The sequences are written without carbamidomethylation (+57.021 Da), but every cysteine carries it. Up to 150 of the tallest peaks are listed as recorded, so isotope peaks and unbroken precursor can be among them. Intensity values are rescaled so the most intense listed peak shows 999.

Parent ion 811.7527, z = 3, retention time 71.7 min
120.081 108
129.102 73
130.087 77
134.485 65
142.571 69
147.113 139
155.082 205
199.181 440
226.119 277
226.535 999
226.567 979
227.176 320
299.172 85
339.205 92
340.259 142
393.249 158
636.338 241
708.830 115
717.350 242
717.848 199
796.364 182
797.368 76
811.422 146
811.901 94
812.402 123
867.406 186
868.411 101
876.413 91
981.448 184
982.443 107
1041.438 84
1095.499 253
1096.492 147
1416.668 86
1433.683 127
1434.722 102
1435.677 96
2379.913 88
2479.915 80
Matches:
#1 LILANTATTTPGALNNACGADFVK [very likely, 90%]
Error: -0.3 ppm
Explained intensity: 57%
Cleavages seen: 10 of 23
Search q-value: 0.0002
From protein: Phosphoacetylglucosamine mutase (FOMPIDRAFT_1141107, S8EFM0)
Observed mass: 2432.236 Da
Peaks accounted for:
y1: 147.113
y3: 393.249
y6: 636.338
y7: 796.364
y8: 867.406
y9: 981.448
y10: 1095.499
y14: 1433.683
y14++: 717.350
b2: 227.176
b3: 340.259
y1-H2O: 129.102
y1-NH3: 130.087
y14-NH3: 1416.668
y14-NH3++: 708.830
a2: 199.181
internal-PG: 155.082
internal-PGA: 226.119
internal-LAN: 299.172
internal-PGAL: 339.205
F immonium: 120.081
y14++ 13C: 717.848
y7 13C: 797.368
y8 13C: 868.411
y9 13C: 982.443

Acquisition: Material from Fomitopsis pinicola was analysed. Digestion protease: trypsin. Mass spectrometer used: Orbitrap Exploris 480.